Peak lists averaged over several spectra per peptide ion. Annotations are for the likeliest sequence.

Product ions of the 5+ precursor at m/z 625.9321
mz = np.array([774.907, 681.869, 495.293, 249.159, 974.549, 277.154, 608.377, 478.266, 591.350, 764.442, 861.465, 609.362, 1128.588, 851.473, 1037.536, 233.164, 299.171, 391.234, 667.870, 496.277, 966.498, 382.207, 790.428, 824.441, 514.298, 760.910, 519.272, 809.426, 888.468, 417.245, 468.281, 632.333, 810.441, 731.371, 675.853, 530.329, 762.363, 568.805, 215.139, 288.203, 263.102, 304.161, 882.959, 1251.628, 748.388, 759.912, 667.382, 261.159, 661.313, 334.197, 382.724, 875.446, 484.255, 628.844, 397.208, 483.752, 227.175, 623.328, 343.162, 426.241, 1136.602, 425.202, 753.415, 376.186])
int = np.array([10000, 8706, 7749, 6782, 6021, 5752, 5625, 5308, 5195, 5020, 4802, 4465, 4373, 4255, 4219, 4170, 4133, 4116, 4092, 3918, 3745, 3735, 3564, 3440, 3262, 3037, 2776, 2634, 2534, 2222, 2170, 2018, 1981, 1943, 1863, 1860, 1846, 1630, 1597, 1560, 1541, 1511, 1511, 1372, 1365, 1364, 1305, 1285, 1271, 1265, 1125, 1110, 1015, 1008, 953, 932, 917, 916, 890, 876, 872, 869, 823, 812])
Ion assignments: int(LI) 227.175, y(2) 304.161, y(5)^2 334.197, int(QVD) 343.162, y(6)^2 382.724, y(3) 417.245, y(7)^2 426.241, y(8)^2 483.752, y(8)^2 iso1 484.255, y(9)^2 519.272, y(4) 530.329, y(10)^2 568.805, b(12)-18^2 623.328, b(12)^2 632.333, y(5) 667.382, y(12)^2 675.853, b(13)^2 681.869, y(13)-17^2 731.371, y(6) 764.442, b(14)^2 774.907, b(15)^2 824.441, y(7) 851.473, b(16)^2 888.468, y(8) 966.498, y(9) 1037.536, y(10) 1136.602, y(11) 1251.628
Peptide: TTARPRPPMPASVWVQVDVADSPHLIER
Chance of being right: 99%
PTMs: none; Molecular formula: C138H221N41O40S

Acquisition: Sample species: Escherichia coli. The fragmentation method was HCD.